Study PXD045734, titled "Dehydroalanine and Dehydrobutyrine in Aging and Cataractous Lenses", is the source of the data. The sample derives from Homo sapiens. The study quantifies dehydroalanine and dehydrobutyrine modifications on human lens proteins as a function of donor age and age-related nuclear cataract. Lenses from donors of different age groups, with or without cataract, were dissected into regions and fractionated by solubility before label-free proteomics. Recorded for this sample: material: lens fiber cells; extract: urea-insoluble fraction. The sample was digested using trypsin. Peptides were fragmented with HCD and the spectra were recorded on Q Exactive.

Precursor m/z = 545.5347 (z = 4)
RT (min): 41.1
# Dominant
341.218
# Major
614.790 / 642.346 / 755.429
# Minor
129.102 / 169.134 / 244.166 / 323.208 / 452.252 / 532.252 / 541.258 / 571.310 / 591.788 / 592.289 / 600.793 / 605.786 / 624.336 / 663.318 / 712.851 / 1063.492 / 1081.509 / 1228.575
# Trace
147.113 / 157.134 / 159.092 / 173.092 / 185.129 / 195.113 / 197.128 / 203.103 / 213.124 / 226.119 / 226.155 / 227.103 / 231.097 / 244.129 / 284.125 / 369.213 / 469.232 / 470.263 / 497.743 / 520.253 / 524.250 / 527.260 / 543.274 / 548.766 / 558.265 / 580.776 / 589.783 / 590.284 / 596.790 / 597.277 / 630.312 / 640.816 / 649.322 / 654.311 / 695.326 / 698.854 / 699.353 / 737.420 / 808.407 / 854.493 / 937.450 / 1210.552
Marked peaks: y1-18 at 129.102 | y1 at 147.113 | int. LA-28 at 157.134 | imm W at 159.092 | int. PV-28 at 169.134 | int. AT at 173.092 | int. LA at 185.129 | int. PP at 195.113 | int. PV at 197.128 | int. TE-28 at 203.103 | b2-18 at 226.119 | y2-18 at 226.155 | b2-17 at 227.103 | int. TE at 231.097 | b2 at 244.129 | y2 at 244.166 | y3-18 at 323.208 | y3 at 341.218 | y7-18^2 at 369.213 | y4-18 at 452.252 | b7^2 at 469.232 | y4 at 470.263 | b8^2 at 497.743 | b9-18^2 at 532.252 | b9^2 at 541.258 | b4 at 558.265 | y5 at 571.310 | b10-18^2 at 605.786 | b10^2 at 614.790 | y6-18 at 624.336 | y6 at 642.346 | b11-18^2 at 654.311 | b11^2 at 663.318 | b5 at 695.326 | b12^2 at 712.851 | y7-18 at 737.420 | y7 at 755.429 | b6 at 808.407 | y8 at 854.493 | b7 at 937.450 | b9-18 at 1063.492 | b9 at 1081.509 | b10-18 at 1210.552 | b10 at 1228.575
Ranking: {"DKQWHLEGSFPVLATEPPK": 0.99}
Mods: none; Calculated mass: 2178.1110 Da; Precursor mass error: -0.6 ppm; Explained intensity: 83%; Bonds covered: 16 of 18; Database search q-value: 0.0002; Protein: Beta-crystallin B1 (CRYBB1, P53674); Protein positions: 234-252; Observed mass: 2178.110 Da; Order taken from the database: D1-K2, Q3-W4